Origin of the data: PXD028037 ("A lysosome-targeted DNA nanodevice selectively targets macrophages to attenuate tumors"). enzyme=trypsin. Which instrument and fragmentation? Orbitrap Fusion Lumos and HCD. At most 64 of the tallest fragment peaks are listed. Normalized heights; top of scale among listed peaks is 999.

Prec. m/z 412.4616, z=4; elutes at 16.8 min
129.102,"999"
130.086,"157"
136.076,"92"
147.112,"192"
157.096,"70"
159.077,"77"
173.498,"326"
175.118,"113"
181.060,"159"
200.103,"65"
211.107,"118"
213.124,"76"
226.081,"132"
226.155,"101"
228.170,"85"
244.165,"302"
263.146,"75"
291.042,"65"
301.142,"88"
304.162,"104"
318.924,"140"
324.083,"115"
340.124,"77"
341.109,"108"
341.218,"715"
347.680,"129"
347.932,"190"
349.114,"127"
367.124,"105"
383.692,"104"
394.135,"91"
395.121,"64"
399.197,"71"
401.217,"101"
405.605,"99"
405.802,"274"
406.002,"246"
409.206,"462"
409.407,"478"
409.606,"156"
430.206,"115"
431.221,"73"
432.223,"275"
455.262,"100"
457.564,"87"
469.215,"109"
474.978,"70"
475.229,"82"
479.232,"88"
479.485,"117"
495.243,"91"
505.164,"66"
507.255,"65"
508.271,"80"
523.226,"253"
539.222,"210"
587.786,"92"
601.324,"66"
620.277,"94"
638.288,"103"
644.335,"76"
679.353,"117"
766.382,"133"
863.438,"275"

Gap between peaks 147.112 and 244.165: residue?
Gap 97.053: proline (P), residue mass 97.053.

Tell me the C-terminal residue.
K (lysine).

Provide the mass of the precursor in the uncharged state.
In daltons, 1645.817, from (m/z − 1.00728) × 4.

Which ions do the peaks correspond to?
129.10 y1-H2O+, 341.22 y3+, 244.17 y2+, 432.22 y8++, 863.44 y8+, 523.23 internal PSSHN, 539.22 b5-H2O+, 147.11 y1+, 130.09 y1-NH3+, 766.38 y7+, 226.08 b2-NH3+, 679.35 y6+, 341.11 b3-NH3+, 383.69 y7++, 638.29 b6-H2O+, 226.16 y2-H2O+, 455.26 y4+, 620.28 internal PSSHNP, 587.79 b11-H2O++, 340.12 b3-H2O+, 601.32 y11-NH3++

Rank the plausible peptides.
QNDAQVKPSSHNPPK - 0.99

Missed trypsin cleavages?
Missed cleavages: none.

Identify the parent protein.
E3 ubiquitin-protein ligase UHRF2 (Uhrf2, Q7TMI3), residues 85 to 99.